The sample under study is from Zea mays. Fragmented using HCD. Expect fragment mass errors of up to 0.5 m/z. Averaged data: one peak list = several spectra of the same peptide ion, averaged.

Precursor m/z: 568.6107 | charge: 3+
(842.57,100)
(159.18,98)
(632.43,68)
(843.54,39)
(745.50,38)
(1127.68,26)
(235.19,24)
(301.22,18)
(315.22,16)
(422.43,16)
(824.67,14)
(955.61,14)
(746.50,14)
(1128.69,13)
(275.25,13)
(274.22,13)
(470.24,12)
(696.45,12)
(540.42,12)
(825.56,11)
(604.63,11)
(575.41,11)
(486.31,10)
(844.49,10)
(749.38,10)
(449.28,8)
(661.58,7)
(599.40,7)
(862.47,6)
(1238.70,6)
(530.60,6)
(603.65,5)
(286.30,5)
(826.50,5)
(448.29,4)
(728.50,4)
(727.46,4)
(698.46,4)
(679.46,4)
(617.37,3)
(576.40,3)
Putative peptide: FDWQGDLPLGYHQK
Confidence: 0.99
Bonds covered: 8 of 13 | Source protein: Isoamylase SU1, chloroplastic (SU1, O22637) | Residues: 215-228 | Order not shown by the fragments: F1-W3, G5-D6, Y11-H12, Q13-K14
Labelled peaks:
  842.57 y7
  159.18 Imm-W
  632.43 y5
  843.54 y7 M+1
  745.50 y6
  1127.68 y10
  235.19 a2
  955.61 y8
  746.50 y6 M+1
  1128.69 y10 M+1
  275.25 y2
  575.41 y4
  749.38 b6
  449.28 b3
  862.47 b7
  1238.70 y11-NH3
  728.50 y6-NH3
  727.46 y6-H2O
  617.37 b5-NH3
  576.40 y4 M+1